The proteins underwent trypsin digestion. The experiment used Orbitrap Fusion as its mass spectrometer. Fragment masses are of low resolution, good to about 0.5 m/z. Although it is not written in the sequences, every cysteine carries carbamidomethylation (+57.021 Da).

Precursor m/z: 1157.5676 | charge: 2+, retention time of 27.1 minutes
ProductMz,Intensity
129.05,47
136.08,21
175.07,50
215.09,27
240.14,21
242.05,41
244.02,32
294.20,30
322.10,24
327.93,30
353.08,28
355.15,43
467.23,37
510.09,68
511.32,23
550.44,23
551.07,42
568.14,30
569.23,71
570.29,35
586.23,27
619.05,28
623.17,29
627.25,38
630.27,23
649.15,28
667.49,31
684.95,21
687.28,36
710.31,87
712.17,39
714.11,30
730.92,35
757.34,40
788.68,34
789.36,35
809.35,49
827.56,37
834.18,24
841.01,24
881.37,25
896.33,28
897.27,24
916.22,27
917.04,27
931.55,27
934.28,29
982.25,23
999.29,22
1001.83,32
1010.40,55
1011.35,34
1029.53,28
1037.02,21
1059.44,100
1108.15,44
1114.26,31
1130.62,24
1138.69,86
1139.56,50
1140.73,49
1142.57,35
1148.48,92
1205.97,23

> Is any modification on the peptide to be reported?
No modification to report.

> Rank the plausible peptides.
QLQDTYGQIEQNSVSLSTFR
Certainty: secure, 99%
Close rivals: none

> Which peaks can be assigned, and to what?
{"136.08": "immonium Y", "175.07": "y1", "242.05": "b2", "322.10": "y2", "353.08": "b3-NH3", "467.23": "b4-H2O", "510.09": "y4", "568.14": "b5-H2O", "586.23": "b5", "623.17": "y5", "710.31": "y6", "809.35": "y7", "896.33": "y8", "916.22": "b8-H2O", "934.28": "b8", "1010.40": "y9", "1011.35": "y9 M+1", "1029.53": "b9-H2O", "1037.02": "y18++", "1138.69": "y10", "1139.56": "y10 M+1", "1148.48": "precursor-H2O++"}

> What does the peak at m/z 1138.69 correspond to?
The ion observed at m/z 1138.69 is y10. It represents the last 10 residues (QNSVSLSTFR), charge 1+.

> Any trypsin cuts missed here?
None present.

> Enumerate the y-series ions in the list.
y1, y2, y4, y5, y6, y7, y8, y9, y10 and y18.